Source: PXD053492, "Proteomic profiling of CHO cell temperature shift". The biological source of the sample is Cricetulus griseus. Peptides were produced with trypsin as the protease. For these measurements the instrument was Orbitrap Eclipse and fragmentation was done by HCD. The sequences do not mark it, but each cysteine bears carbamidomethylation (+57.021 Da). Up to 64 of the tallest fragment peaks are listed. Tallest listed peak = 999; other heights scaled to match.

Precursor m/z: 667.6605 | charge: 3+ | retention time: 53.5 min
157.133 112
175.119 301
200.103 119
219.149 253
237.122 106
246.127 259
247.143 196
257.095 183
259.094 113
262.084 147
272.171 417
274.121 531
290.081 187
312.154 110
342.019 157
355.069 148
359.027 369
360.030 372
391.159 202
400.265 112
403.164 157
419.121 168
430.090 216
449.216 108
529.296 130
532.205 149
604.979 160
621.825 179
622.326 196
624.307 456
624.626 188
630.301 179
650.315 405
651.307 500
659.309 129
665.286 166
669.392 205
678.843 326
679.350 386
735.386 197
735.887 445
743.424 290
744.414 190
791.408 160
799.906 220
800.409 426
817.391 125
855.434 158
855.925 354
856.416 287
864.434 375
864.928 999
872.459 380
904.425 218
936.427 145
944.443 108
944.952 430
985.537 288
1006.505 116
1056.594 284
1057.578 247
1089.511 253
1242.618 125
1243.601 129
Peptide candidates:
#1 LCEELNGEALESQQKPR	99%
Calculated monoisotopic mass: 1999.9633 Da | Precursor error: -1.8 ppm | Intensity explained: 35% | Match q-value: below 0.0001 | Neutral mass: 1999.960 Da | Order taken from the database: G7-A9, S12-Q14
Fragment matches: 175.119 = y_1+, 246.127 = a_2+, 272.171 = y_2+, 274.121 = b_2+, 400.265 = y_3+, 403.164 = b_3+, 419.121 = CEE internal, 532.205 = b_4+, 621.825 = y_11++, 622.326 = y_11++ iso1, 678.843 = y_12++, 679.350 = y_12++ iso1, 735.386 = y_13++, 743.424 = y_6+, 799.906 = y_14++, 855.434 = y_7-NH3+, 855.925 = y_15-NH3++, 864.434 = y_15++, 872.459 = y_7+, 944.443 = y_16++, 985.537 = y_8+